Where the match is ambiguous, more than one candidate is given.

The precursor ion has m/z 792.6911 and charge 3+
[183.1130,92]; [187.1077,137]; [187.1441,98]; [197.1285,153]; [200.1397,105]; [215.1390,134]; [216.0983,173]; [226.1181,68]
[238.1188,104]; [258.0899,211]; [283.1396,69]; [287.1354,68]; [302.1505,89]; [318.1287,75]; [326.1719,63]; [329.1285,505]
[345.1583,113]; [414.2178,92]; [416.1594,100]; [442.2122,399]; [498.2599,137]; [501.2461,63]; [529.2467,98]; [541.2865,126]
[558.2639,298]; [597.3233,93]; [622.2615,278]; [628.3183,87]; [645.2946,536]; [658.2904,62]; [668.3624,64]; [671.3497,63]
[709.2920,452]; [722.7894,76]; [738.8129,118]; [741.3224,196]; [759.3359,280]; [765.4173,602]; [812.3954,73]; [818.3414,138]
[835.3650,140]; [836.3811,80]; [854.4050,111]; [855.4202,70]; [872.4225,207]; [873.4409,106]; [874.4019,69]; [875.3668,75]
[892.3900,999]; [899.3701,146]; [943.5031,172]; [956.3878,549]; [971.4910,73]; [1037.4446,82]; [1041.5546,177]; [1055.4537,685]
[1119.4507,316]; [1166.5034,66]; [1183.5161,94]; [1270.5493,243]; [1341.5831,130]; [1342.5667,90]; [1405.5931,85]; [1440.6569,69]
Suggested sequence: LTESPC(+57.02)ALVASQYGW(+3.99)SGNM(+15.99)ER
Conf.: low
Peak identities: 187.1441: a2; 197.1285: b2-H2O; 215.1390: b2; 287.1354: y2-NH3; 318.1287: TES internal; 326.1719: b3-H2O; 329.1285: PC(+57.02)A internal; 345.1583: C(+57.02)AL internal; 416.1594: SPC(+57.02)A internal; 442.2122: PC(+57.02)AL internal; 501.2461: y4-CH4SO; 558.2639: y5-CH4SO; 622.2615: y5; 645.2946: y6-CH4SO; 709.2920: y6; 741.3224: b7-H2O; 759.3359: b7; 835.3650: y7-CH4SO; 836.3811: y15-NH3++; 854.4050: b8-H2O; 872.4225: b8; 892.3900: y8-CH4SO; 899.3701: y7; 956.3878: y8; 971.4910: b9; 1055.4537: y9-CH4SO; 1119.4507: y9; 1183.5161: y10-CH4SO; 1270.5493: y11-CH4SO; 1341.5831: y12-CH4SO; 1405.5931: y12; 1440.6569: y13-CH4SO

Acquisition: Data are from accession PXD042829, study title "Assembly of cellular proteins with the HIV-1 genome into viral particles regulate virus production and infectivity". In terms of species, the sample is from Homo sapiens. Recorded for this sample: strain: SupT1; material: Flag immunoprecipitate from cell lysate. Cleavage enzyme: trypsin. Acquisition was done on Q Exactive. Fragment peaks have been charge-reduced to 1+ wherever their charge could be determined.